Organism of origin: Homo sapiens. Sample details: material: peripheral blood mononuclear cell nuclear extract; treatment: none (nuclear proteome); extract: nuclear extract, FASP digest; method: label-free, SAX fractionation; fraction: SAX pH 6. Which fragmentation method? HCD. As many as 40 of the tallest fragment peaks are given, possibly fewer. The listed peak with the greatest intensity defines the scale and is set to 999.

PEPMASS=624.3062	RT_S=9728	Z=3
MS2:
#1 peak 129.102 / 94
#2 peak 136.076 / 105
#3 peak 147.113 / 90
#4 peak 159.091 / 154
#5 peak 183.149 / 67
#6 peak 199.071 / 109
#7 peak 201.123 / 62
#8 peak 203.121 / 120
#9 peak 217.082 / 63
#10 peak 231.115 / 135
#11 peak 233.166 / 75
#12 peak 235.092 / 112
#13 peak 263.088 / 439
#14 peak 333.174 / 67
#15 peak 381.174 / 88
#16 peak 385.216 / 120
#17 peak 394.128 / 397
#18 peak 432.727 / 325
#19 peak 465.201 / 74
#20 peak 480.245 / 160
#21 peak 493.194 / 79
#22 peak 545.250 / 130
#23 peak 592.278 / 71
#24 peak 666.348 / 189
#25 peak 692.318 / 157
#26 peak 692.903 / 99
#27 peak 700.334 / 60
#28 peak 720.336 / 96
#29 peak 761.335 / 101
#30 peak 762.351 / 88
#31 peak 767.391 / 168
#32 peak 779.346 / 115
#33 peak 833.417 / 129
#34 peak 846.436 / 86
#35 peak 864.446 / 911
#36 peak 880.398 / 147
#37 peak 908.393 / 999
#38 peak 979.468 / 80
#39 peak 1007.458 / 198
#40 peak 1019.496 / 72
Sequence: RIDC(+57.02)FSEVPTSVFGEK
Confidence in the match: 0.99
Error: +2.0 ppm | Share of listed intensity explained: 64% | Protein: Nucleolar protein 56 (NOP56, O00567) | Taxon: Homo sapiens | Observed mass: 1869.897 Da | Residues whose order the peaks leave open: R1-D3, S11-V12, G14-E15
Ions assigned:
129.102	y1-H2O
147.113	y1
199.071	int(SE-H2O)
217.082	int(SE)
333.174	y3
381.174	b6-H2O 2+
385.216	b3
432.727	y8 2+
480.245	y4
545.250	b4
666.348	y6
692.318	b5
761.335	b6-H2O
767.391	y7
779.346	b6
846.436	y8-H2O
864.446	y8
880.398	a7
908.393	b7
979.468	a8
1007.458	b8